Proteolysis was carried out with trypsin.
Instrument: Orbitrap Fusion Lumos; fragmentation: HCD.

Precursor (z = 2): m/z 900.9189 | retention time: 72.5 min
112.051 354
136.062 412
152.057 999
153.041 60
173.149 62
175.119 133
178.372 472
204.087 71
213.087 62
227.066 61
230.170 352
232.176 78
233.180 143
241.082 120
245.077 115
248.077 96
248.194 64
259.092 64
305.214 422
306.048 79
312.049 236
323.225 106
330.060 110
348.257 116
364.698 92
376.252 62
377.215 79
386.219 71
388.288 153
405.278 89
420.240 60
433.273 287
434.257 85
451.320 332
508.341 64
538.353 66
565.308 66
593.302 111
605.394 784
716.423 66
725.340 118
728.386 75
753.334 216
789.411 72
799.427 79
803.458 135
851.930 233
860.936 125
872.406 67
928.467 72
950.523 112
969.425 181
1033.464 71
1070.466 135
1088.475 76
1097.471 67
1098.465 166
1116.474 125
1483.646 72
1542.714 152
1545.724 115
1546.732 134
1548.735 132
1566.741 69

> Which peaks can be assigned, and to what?
y1+ 451.320, y2+ 508.341, y3+ 605.394, b1+ 433.273, b2+ 593.302, b3+ 753.334, y4-H2O+ 716.423, y5-H3PO4+ 803.458, y6-H3PO4+ 950.523, b5-H3PO4+ 969.425, b6-H3PO4+ 1098.465, a1+ 405.278, a2+ 565.308, a3+ 725.340, parent-H3PO4++ 851.930, cleaved tag 305.214

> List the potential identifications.
1) (tmtpro)-QC(cam)C(cam)FS(ph)EPGK(tmtpro) - very high

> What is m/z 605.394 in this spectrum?
m/z 605.394, ion y3+, the last 3 residues (PGK), charge 1+.

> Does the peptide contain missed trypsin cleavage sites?
No missed sites.